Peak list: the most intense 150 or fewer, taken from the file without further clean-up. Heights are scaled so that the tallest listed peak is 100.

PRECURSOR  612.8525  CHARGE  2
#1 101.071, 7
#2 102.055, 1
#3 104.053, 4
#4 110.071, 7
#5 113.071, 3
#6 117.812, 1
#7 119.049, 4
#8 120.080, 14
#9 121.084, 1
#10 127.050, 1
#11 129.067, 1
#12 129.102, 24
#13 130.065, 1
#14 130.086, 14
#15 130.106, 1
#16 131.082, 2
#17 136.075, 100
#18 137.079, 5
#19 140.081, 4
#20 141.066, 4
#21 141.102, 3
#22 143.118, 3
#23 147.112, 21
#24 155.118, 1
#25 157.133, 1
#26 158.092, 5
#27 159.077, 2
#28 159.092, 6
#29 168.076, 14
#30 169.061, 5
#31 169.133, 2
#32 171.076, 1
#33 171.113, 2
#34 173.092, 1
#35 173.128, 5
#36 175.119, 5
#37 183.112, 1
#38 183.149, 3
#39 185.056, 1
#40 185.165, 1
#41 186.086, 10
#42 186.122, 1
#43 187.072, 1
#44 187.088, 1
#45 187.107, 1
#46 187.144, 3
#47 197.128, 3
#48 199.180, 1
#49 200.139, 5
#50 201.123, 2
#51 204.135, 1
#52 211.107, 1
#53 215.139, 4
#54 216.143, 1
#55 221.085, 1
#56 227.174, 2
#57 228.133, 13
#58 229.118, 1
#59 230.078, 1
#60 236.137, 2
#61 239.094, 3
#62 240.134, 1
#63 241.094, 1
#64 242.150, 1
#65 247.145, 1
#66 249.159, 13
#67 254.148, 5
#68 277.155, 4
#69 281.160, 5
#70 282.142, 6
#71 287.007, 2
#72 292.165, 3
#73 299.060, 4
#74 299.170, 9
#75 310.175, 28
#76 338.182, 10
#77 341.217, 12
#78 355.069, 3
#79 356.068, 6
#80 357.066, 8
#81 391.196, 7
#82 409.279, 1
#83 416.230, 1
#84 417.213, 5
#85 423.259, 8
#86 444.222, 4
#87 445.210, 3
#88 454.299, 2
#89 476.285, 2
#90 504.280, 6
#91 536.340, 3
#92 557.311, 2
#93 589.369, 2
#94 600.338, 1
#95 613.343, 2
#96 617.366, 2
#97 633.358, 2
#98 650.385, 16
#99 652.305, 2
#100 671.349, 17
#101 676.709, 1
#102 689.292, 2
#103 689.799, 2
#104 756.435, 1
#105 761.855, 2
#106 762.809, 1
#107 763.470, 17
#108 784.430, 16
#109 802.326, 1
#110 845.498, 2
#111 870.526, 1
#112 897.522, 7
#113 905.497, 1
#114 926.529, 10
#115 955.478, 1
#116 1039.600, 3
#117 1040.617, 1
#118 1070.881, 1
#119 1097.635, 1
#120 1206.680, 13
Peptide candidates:
* QGLYLNLLYK | 99%
Modified residues: none | Formula: C59H93N13O15 | Mass error: -0.8 ppm | Matched intensity: 68% | Bonds covered: 8 of 9 | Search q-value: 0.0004 | Residues whose order the peaks leave open: Q1-G2
Matched peaks:
m/z 101.071: a1
m/z 129.102: y1-H2O
m/z 130.086: y1-NH3
m/z 130.106: y1-H2O iso1
m/z 136.075: imm(Y)
m/z 137.079: imm(Y) iso1
m/z 143.118: int GL-CO
m/z 147.112: y1
m/z 158.092: a2
m/z 168.076: b2-H2O
m/z 169.061: b2-NH3
m/z 171.113: int GL
m/z 186.086: b2
m/z 187.088: b2 iso1
m/z 199.180: int LL-CO
m/z 200.139: int LN-CO
m/z 227.174: int LL
m/z 228.133: int LN
m/z 249.159: int LY-CO
m/z 277.155: int LY
m/z 281.160: b3-H2O
m/z 282.142: b3-NH3
m/z 292.165: y2-H2O
m/z 299.170: b3
m/z 310.175: y2
m/z 341.217: int LNL
m/z 391.196: int YLN
m/z 423.259: y3
m/z 444.222: b4-H2O
m/z 445.210: b4-NH3
m/z 454.299: int LNLL
m/z 504.280: int LYLN
m/z 536.340: y4
m/z 557.311: b5-H2O
m/z 633.358: y5-NH3
m/z 650.385: y5
m/z 671.349: b6-H2O
m/z 763.470: y6
m/z 784.430: b7-H2O
m/z 897.522: b8-H2O
m/z 926.529: y7

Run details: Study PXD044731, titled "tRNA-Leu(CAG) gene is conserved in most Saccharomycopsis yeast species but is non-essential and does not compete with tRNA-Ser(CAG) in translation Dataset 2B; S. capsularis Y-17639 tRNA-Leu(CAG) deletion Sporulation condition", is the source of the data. The sample was obtained from Saccharomycopsis capsularis. Recorded for this sample: strain: NRRL Y-17639; genotype: tRNA-Leu(CAG) deletion; material: cells; treatment: sporulation condition; medium: YM agar; time: 24 days at 25 °C. The peptides come from proteins digested with trypsin. Which instrument? Q Exactive. Fragment peaks have been charge-reduced to 1+ wherever their charge could be determined.